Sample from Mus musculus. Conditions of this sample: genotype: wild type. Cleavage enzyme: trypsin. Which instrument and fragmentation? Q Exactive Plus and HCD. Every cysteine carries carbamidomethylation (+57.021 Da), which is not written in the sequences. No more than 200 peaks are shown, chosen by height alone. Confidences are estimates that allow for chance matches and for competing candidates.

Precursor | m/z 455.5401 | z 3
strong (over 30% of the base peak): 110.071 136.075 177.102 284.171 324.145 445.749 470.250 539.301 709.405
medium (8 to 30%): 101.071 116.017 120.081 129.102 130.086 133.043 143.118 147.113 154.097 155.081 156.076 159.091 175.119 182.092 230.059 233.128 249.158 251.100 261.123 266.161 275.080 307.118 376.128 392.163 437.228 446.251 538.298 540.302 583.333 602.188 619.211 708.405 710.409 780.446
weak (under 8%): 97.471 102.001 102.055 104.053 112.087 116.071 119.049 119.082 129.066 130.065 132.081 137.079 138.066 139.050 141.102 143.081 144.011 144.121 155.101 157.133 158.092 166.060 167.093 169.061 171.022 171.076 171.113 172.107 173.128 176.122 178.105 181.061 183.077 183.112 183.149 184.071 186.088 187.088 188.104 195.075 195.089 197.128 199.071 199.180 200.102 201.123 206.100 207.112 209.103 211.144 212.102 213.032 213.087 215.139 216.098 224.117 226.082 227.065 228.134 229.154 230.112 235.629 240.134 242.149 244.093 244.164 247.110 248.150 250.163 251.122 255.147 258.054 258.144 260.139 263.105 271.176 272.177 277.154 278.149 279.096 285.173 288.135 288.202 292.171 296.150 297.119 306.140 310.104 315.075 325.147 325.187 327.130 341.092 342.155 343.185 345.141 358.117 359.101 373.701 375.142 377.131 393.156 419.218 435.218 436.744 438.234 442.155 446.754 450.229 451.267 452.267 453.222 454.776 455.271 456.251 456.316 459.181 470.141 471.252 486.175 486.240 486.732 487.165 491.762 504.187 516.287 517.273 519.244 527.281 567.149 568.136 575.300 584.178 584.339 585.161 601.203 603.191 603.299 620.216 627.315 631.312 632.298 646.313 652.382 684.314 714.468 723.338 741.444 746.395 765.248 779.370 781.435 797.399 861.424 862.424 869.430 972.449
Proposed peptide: CNTQDYIWHK
Estimated confidence: 99%
Lower-ranked matches: none
Modifications: only the fixed ones | Chemical formula: C60H85N17O18S | Monoisotopic mass: 1363.5979 Da | Mass error: +0.4 ppm | Explained intensity: 38% | Backbone bonds with an ion: 8 of 9 | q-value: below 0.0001 | From protein: Chondroitin sulfate proteoglycan 5 (Cspg5, Q71M36) | Stretches of unproven order: C1-N2
Ion assignments: 147.113 is y1, 284.171 is y2, 470.250 is y3, 235.629 is y3++, 583.333 is y4, 292.171 is y4++, 746.395 is y5, 373.701 is y5++, 861.424 is y6, 275.080 is b2, 376.128 is b3, 504.187 is b4, 619.211 is b5, 129.102 is y1-H2O, 130.086 is y1-NH3, 266.161 is y2-H2O, 453.222 is y3-NH3, 972.449 is y7-NH3, 486.240 is y7-H2O++, 486.732 is y7-NH3++, 258.054 is b2-NH3, 358.117 is b3-H2O, 359.101 is b3-NH3, 486.175 is b4-H2O, 487.165 is b4-NH3, 601.203 is b5-H2O, 602.188 is b5-NH3, 765.248 is b6-NH3, 133.043 is a1, 327.130 is internal-TQD-H2O, 345.141 is internal-TQD, 437.228 is internal-IWH, 459.181 is internal-NTQD, 101.071 is immonium Q, 110.071 is immonium H, 136.075 is immonium Y, 159.091 is immonium W, 137.079 is immonium Y iso1, 285.173 is y2 iso1, 377.131 is b3 iso1, 438.234 is internal-IWH iso1, 471.252 is y3 iso1, 584.339 is y4 iso1, 603.191 is b5-NH3 iso1, 620.216 is b5 iso1, 862.424 is y6 iso1